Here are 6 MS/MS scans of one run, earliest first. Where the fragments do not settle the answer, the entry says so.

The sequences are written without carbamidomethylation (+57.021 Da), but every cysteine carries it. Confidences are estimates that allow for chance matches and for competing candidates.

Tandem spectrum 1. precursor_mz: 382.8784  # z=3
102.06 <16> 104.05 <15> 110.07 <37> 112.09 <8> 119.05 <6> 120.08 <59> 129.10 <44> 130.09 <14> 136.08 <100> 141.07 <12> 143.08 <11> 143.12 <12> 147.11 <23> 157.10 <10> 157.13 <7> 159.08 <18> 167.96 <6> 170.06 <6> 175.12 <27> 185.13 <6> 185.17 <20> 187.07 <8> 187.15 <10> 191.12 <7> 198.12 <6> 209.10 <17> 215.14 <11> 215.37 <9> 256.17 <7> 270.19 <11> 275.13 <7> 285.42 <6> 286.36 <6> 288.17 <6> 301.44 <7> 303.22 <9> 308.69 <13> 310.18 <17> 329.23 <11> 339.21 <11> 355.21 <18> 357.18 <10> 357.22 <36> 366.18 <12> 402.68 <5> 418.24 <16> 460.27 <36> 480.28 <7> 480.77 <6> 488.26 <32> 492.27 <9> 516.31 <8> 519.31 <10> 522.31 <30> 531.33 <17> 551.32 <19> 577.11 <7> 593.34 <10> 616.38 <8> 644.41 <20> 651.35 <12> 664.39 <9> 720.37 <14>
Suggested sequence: GEESVLLDRK selected as M+1, 90%
Chemical formula: C48H84N14O18
Labelled peaks:
102.06 <16> [E immonium] 104.05 <15> [?] 110.07 <37> [?] 112.09 <8> [R-NH3 immonium] 119.05 <6> [?] 120.08 <59> [?] 129.10 <44> [y1-H2O+] 130.09 <14> [y1-NH3+] 136.08 <100> [?] 141.07 <12> [?] 143.08 <11> [?] 143.12 <12> [?] 147.11 <23> [y1+] 157.10 <10> [?] 157.13 <7> [?] 159.08 <18> [a2+] 167.96 <6> [?] 170.06 <6> [?] 175.12 <27> [?] 185.13 <6> [?] 185.17 <20> [?] 187.07 <8> [b2+] 187.15 <10> [?] 191.12 <7> [?] 198.12 <6> [?] 209.10 <17> [?] 215.14 <11> [?] 215.37 <9> [?] 256.17 <7> [?] 270.19 <11> [?] 275.13 <7> [?] 285.42 <6> [?] 286.36 <6> [?] 288.17 <6> [?] 301.44 <7> [?] 303.22 <9> [y2+] 308.69 <13> [?] 310.18 <17> [?] 329.23 <11> [?] 339.21 <11> [?] 355.21 <18> [?] 357.18 <10> [?] 357.22 <36> [?] 366.18 <12> [?] 402.68 <5> [?] 418.24 <16> [y3+] 460.27 <36> [?] 480.28 <7> [y8++] 480.77 <6> [?] 488.26 <32> [?] 492.27 <9> [?] 516.31 <8> [?] 519.31 <10> [?] 522.31 <30> [?] 531.33 <17> [y4+] 551.32 <19> [?] 577.11 <7> [?] 593.34 <10> [?] 616.38 <8> [?] 644.41 <20> [y5+] 651.35 <12> [?] 664.39 <9> [?] 720.37 <14> [?]

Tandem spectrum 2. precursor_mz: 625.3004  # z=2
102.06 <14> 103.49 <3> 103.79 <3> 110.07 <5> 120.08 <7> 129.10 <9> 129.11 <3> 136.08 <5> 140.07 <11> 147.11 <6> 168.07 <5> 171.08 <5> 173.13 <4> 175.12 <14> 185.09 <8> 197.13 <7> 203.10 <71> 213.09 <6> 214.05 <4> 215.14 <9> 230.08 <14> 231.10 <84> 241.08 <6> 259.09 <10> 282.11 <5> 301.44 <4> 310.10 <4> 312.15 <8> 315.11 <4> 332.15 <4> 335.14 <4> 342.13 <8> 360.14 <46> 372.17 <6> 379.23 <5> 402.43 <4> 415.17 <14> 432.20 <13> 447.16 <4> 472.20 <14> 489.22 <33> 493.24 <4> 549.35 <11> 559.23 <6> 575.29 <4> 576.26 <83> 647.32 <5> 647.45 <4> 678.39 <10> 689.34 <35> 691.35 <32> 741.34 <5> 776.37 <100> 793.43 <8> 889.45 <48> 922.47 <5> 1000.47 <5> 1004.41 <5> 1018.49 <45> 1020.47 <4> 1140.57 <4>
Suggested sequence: TEELSISGPCR selected as M+1, 99%
Chemical formula: C50H85N15O20S | Organism: Sus scrofa
Labelled peaks:
102.06 <14> [E immonium] 103.49 <3> [?] 103.79 <3> [?] 110.07 <5> [?] 120.08 <7> [?] 129.10 <9> [?] 129.11 <3> [R immonium] 136.08 <5> [?] 140.07 <11> [?] 147.11 <6> [?] 168.07 <5> [?] 171.08 <5> [?] 173.13 <4> [?] 175.12 <14> [y1+] 185.09 <8> [?] 197.13 <7> [?] 203.10 <71> [a2+] 213.09 <6> [b2-H2O+] 214.05 <4> [?] 215.14 <9> [?] 230.08 <14> [?] 231.10 <84> [b2+] 241.08 <6> [internal EE-H2O] 259.09 <10> [internal EE] 282.11 <5> [?] 301.44 <4> [?] 310.10 <4> [?] 312.15 <8> [?] 315.11 <4> [internal GPC] 332.15 <4> [a3+] 335.14 <4> [?] 342.13 <8> [b3-H2O+] 360.14 <46> [b3+] 372.17 <6> [?] 379.23 <5> [?] 402.43 <4> [?] 415.17 <14> [y3-NH3+] 432.20 <13> [y3+] 447.16 <4> [?] 472.20 <14> [y4-NH3+] 489.22 <33> [y4+] 493.24 <4> [?] 549.35 <11> [?] 559.23 <6> [y5-NH3+] 575.29 <4> [?] 576.26 <83> [y5+] 647.32 <5> [?] 647.45 <4> [?] 678.39 <10> [?] 689.34 <35> [y6+] 691.35 <32> [?] 741.34 <5> [?] 776.37 <100> [y7+] 793.43 <8> [?] 889.45 <48> [y8+] 922.47 <5> [?] 1000.47 <5> [?] 1004.41 <5> [?] 1018.49 <45> [y9+] 1020.47 <4> [?] 1140.57 <4> [?]

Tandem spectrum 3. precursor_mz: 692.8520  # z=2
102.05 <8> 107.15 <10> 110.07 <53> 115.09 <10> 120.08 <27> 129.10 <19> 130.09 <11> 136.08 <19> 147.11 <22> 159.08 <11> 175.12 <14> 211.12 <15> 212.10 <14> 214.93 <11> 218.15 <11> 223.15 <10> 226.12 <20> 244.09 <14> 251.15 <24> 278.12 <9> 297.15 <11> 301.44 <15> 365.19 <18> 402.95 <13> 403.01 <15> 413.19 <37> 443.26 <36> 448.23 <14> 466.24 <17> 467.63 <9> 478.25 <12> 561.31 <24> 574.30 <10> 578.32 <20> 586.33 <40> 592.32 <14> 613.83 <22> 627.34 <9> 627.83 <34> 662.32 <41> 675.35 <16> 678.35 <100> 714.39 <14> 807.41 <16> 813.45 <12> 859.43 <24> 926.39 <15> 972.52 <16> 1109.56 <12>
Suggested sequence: FQHLGLDMPQAK, 99%
Chemical formula: C62H97N17O17S
Labelled peaks:
102.05 <8> [?] 107.15 <10> [?] 110.07 <53> [H immonium] 115.09 <10> [?] 120.08 <27> [F immonium] 129.10 <19> [y1-H2O+] 130.09 <11> [y1-NH3+] 136.08 <19> [?] 147.11 <22> [y1+] 159.08 <11> [?] 175.12 <14> [?] 211.12 <15> [?] 212.10 <14> [?] 214.93 <11> [?] 218.15 <11> [y2+] 223.15 <10> [?] 226.12 <20> [?] 244.09 <14> [?] 251.15 <24> [?] 278.12 <9> [?] 297.15 <11> [internal PQA] 301.44 <15> [?] 365.19 <18> [?] 402.95 <13> [?] 403.01 <15> [?] 413.19 <37> [b3+] 443.26 <36> [y4+] 448.23 <14> [?] 466.24 <17> [?] 467.63 <9> [?] 478.25 <12> [y9-NH3++] 561.31 <24> [?] 574.30 <10> [y5+] 578.32 <20> [?] 586.33 <40> [?] 592.32 <14> [?] 613.83 <22> [?] 627.34 <9> [?] 627.83 <34> [?] 662.32 <41> [?] 675.35 <16> [?] 678.35 <100> [?] 714.39 <14> [?] 807.41 <16> [?] 813.45 <12> [?] 859.43 <24> [y8+] 926.39 <15> [?] 972.52 <16> [y9+] 1109.56 <12> [y10+]

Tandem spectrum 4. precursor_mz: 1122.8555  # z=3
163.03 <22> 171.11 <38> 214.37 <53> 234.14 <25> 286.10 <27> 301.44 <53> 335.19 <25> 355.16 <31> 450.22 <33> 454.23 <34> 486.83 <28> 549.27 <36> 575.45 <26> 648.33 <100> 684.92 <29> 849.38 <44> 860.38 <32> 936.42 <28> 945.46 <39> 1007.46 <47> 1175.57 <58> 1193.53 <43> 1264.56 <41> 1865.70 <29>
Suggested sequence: VAETAPPPQEVPAETEPTEQAADASEQAADTSK selected as M+1, 90%
Chemical formula: C140H221N37O59
Labelled peaks:
163.03 <22> [?] 171.11 <38> [b2+] 214.37 <53> [?] 234.14 <25> [y2+] 286.10 <27> [?] 301.44 <53> [?] 335.19 <25> [y3+] 355.16 <31> [internal PQE] 450.22 <33> [y4+] 454.23 <34> [b5-H2O+] 486.83 <28> [?] 549.27 <36> [?] 575.45 <26> [?] 648.33 <100> [b7-H2O+] 684.92 <29> [?] 849.38 <44> [y8+] 860.38 <32> [y17++] 936.42 <28> [y9+] 945.46 <39> [?] 1007.46 <47> [y10+] 1175.57 <58> [?] 1193.53 <43> [y12+] 1264.56 <41> [y13+] 1865.70 <29> [?]

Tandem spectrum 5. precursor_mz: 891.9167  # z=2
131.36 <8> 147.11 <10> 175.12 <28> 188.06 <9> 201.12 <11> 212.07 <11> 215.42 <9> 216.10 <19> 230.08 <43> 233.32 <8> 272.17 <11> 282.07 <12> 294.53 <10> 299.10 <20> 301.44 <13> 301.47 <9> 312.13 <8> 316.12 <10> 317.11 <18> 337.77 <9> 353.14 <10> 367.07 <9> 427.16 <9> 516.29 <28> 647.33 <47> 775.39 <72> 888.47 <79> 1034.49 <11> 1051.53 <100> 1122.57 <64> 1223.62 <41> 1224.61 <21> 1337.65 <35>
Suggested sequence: DNSQNTAYLQMNNLR selected as M+1, 99%
Chemical formula: C72H116N24O27S | Organism: Sus scrofa
Labelled peaks:
131.36 <8> [?] 147.11 <10> [?] 175.12 <28> [y1+] 188.06 <9> [?] 201.12 <11> [?] 212.07 <11> [b2-H2O+] 215.42 <9> [?] 216.10 <19> [internal SQ] 230.08 <43> [b2+] 233.32 <8> [?] 272.17 <11> [?] 282.07 <12> [?] 294.53 <10> [?] 299.10 <20> [b3-H2O+] 301.44 <13> [?] 301.47 <9> [?] 312.13 <8> [?] 316.12 <10> [?] 317.11 <18> [b3+] 337.77 <9> [?] 353.14 <10> [?] 367.07 <9> [?] 427.16 <9> [b4-H2O+] 516.29 <28> [y4+] 647.33 <47> [y5+] 775.39 <72> [y6+] 888.47 <79> [y7+] 1034.49 <11> [?] 1051.53 <100> [y8+] 1122.57 <64> [y9+] 1223.62 <41> [y10+] 1224.61 <21> [?] 1337.65 <35> [y11+]

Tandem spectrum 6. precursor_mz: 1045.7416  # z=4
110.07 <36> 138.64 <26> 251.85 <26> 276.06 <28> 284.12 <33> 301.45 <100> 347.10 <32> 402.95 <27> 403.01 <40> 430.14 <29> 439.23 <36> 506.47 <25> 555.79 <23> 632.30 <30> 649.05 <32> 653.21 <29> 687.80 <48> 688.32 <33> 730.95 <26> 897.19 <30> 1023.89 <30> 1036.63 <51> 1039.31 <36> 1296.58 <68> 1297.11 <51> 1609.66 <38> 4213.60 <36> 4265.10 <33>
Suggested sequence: CDATEPHPLGPAQVLPADCVLTLLALECACHDVDTYR selected as M+2, 60%
Labelled peaks:
110.07 <36> [H immonium] 138.64 <26> [?] 251.85 <26> [?] 276.06 <28> [b2+] 284.12 <33> [?] 301.45 <100> [?] 347.10 <32> [b3+] 402.95 <27> [?] 403.01 <40> [?] 430.14 <29> [b4-H2O+] 439.23 <36> [y3+] 506.47 <25> [?] 555.79 <23> [?] 632.30 <30> [?] 649.05 <32> [?] 653.21 <29> [?] 687.80 <48> [b13++] 688.32 <33> [?] 730.95 <26> [?] 897.19 <30> [?] 1023.89 <30> [?] 1036.63 <51> [?] 1039.31 <36> [?] 1296.58 <68> [y22++] 1297.11 <51> [?] 1609.66 <38> [y13+] 4213.60 <36> [?] 4265.10 <33> [?]

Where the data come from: Sample origin: Sus scrofa domesticus. Proteolysis: trypsin. Data were collected with HCD fragmentation on Q Exactive HF.